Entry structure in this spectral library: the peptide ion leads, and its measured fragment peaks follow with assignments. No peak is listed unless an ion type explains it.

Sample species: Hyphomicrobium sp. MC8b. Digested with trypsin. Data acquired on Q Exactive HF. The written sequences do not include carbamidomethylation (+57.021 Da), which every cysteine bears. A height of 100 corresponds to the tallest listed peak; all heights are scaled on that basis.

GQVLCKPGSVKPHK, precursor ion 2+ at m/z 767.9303
110.072 4 imm. H
129.102 33 y1-H2O
133.043 11 imm. C(cam)
147.112 3 y1
169.061 15 b2-NH3
186.087 100 b2
207.123 2 int PH-CO
235.119 42 int PH
242.112 3 int PGS
257.160 2 a3
266.161 10 y2-H2O
274.122 20 int LC
284.173 18 y2
285.155 69 b3
289.132 39 int CK
341.182 16 int PGSV
363.213 16 y3-H2O
373.191 7 int VLC
381.224 55 y3
398.239 14 b4
402.219 3 int LCK
469.277 32 int PGSVK
491.307 3 y4-H2O
509.318 9 y4
558.272 3 b5
831.483 15 y8-H2O
849.494 75 y8
977.590 16 y9
1120.588 3 y10-NH3
1137.625 22 y10
1154.624 4 b11
1250.703 17 y11
P(correct): 99%

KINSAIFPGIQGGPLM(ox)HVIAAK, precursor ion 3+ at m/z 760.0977
200.139 20 y2-H2O
201.122 13 y2-NH3
212.102 45 int GGP
218.150 46 y2
268.166 17 int PGI
273.119 44 int NSA
289.186 55 y3
386.201 41 int INSA
396.223 14 int PGIQ
402.271 15 y4
498.294 16 y9(2+)
501.337 12 y5
514.294 13 b5
610.353 13 b6-NH3
627.382 63 b6
638.395 36 y6
757.430 17 b7-NH3
774.453 100 b7
911.495 13 b9-NH3
928.519 98 b9
931.568 18 y9-CH4SO
1041.614 20 b10
1075.581 50 y21(2+)
1109.615 39 y11
1220.649 13 y12-NH3
P(correct): 99%

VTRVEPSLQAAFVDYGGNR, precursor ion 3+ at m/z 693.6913
158.092 6 y1-NH3
167.082 3 int PS-H2O
175.119 16 y1
185.092 5 int PS
191.118 11 int AF-CO
200.102 6 int QA
201.123 4 b2
219.112 4 int AF
242.150 13 int LQ
272.136 10 y2-NH3
329.155 3 y3-NH3
346.179 3 y3
357.224 5 b3
385.214 4 b7(2+)
386.175 4 y4-NH3
403.204 19 y4
426.234 10 int PSLQ
432.749 12 b8-H2O(2+)
441.754 14 b8(2+)
456.296 3 b4
486.265 3 int TRVE
505.784 17 b9(2+)
541.302 17 b10(2+)
549.238 4 y5-NH3
566.267 100 y5
585.334 41 b5
681.291 58 y6
741.423 10 a7
751.410 35 b7-H2O
769.420 59 b7
780.362 49 y7
854.509 29 a8
864.487 5 b8-H2O
882.503 47 b8
927.431 59 y8
998.472 41 y9
1010.564 18 b9
1053.598 12 a10
1069.504 39 y10
1081.602 5 b10
P(correct): 99%

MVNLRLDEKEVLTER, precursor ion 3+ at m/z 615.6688
175.119 74 y1
185.165 24 int VL-CO
200.139 8 int NL-CO
203.121 100 a2
213.085 6 int TE-H2O
213.160 10 int VL
228.136 7 int NL
231.096 7 int TE
240.134 23 int EK-H2O
258.147 6 int EK
345.155 11 b3
388.184 6 y3-NH3
405.210 29 y3
518.295 47 y4
617.362 70 y5
728.392 12 y6-H2O
746.404 64 y6
799.429 11 y13-NH3(2+)
807.945 36 y13(2+)
842.452 65 b7
857.473 9 y14(2+)
943.498 8 a8
971.492 9 b8
1003.538 9 y8
P(correct): 99%

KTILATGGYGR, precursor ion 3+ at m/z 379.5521
84.081 100 imm. K-NH3
86.097 73 imm. L/I
112.087 9 imm. R-NH3
129.112 4 imm. R
136.076 48 imm. Y
158.092 16 y1-NH3
175.119 33 y1
213.124 2 b2-NH3
215.112 9 y2-NH3
232.140 27 y2
395.201 9 y3
452.225 20 y4
492.220 3 y5-NH3
509.246 32 y5
663.318 3 y7-H2O
P(correct): 99%

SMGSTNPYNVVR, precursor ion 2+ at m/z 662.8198
104.053 3 imm. M
136.076 3 imm. Y
145.061 4 int GS
175.118 26 y1
191.085 50 a2
219.080 27 b2
261.124 3 int PY
274.187 12 y2
276.101 12 b3
374.212 10 y6(2+)
375.166 10 int NPY
470.273 3 y4-NH3
474.236 11 int PYNV
487.296 15 y4
650.359 9 y5
747.415 100 y6
861.455 25 y7
962.506 25 y8
1049.539 8 y9
1106.559 41 y10
P(correct): 99%